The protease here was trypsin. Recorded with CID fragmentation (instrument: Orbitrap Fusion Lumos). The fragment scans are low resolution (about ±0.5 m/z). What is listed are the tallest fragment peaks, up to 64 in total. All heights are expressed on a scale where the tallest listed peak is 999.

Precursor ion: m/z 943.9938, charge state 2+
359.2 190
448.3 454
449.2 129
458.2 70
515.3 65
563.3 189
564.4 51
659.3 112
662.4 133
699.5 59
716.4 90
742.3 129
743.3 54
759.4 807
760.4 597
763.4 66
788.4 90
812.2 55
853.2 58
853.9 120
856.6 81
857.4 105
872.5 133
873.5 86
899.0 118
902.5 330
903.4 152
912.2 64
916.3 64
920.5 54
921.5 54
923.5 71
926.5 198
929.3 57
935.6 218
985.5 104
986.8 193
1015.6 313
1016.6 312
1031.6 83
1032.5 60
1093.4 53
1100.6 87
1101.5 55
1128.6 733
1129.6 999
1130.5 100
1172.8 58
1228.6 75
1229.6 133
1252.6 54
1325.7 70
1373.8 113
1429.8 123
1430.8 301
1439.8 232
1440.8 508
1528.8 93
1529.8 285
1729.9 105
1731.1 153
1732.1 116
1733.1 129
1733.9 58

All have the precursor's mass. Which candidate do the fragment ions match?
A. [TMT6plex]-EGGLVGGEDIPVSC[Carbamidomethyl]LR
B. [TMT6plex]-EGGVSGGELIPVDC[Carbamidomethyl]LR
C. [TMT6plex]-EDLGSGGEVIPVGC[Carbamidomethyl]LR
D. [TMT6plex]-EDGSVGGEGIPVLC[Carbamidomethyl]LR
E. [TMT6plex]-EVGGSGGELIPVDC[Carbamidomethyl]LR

E, which is [TMT6plex]-EVGGSGGELIPVDC[Carbamidomethyl]LR.

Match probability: 0.99
Labelled peaks: 359.2 (b1), 448.3 (y3), 449.2 (y3 13C), 458.2 (b2), 515.3 (b3), 563.3 (y4), 564.4 (y4 13C), 659.3 (b5), 662.4 (y5), 699.5 (b6-17), 716.4 (b6), 742.3 (y6-17), 743.3 (y6-17 13C), 759.4 (y6), 872.5 (y7), 873.5 (y7 13C), 902.5 (b8), 903.4 (b8 13C), 985.5 (y8), 1015.6 (b9), 1128.6 (b10), 1228.6 (y11), 1429.8 (y14), 1439.8 (b13), 1528.8 (y15)